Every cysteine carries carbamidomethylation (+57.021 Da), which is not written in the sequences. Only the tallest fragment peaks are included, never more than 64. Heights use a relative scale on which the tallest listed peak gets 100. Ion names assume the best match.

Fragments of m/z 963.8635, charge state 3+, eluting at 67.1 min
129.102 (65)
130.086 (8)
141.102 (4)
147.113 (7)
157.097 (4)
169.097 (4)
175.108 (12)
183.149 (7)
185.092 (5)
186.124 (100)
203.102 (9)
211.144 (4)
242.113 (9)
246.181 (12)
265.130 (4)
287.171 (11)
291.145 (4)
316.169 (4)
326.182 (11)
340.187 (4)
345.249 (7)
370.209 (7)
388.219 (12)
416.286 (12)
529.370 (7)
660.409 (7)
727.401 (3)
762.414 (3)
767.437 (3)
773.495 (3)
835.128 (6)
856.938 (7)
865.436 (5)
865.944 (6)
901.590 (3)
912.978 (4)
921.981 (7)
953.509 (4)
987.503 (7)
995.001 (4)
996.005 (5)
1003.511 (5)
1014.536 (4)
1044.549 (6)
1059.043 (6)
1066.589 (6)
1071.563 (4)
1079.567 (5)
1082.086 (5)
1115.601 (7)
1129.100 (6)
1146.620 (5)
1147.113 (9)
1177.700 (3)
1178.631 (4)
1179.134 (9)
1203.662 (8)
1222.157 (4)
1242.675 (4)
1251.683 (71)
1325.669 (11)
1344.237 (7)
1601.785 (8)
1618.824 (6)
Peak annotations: y1 = 147.11, y2 = 246.18, y3 = 345.25, y4 = 416.29, y5 = 529.37, y6 = 660.41, y7 = 773.50, y8 = 901.59, y10 = 1177.70, y20²⁺ = 1082.09, y21²⁺ = 1146.62, y23²⁺ = 1251.68, y25²⁺ = 1344.24, b2 = 203.10, b4 = 388.22, b7 = 727.40, b17²⁺ = 856.94, b19²⁺ = 995.00, b20²⁺ = 1059.04, y1-H2O = 129.10, y1-NH3 = 130.09, y23-H2O²⁺ = 1242.68, b2-H2O = 185.09, b3-H2O = 242.11, b4-H2O = 370.21, a2 = 175.11, internal-PI-CO = 183.15, internal-GK = 186.12, internal-PI = 211.14, internal-TGK = 287.17, internal-MLA = 316.17, internal-PIE = 340.19, y21²⁺ M+1 = 1147.11
Peptide call: TTGKPIEASIRGELSGDFEKLMLAVVK [confident]
PTMs: none | Molecular formula: C128H217N33O40S | Mass error: +0.2 ppm | Taxon: Homo sapiens | Observed mass: 2888.569 Da

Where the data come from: Source organism: Homo sapiens. Experimental condition: clinical group: histologically normal; time: fetal; material: testis; extract: basic reversed-phase peptide fractionation; method: basic reversed-phase fractionation, LTQ Orbitrap Elite; fraction: 01. For digestion, trypsin was used. Fragmentation | HCD.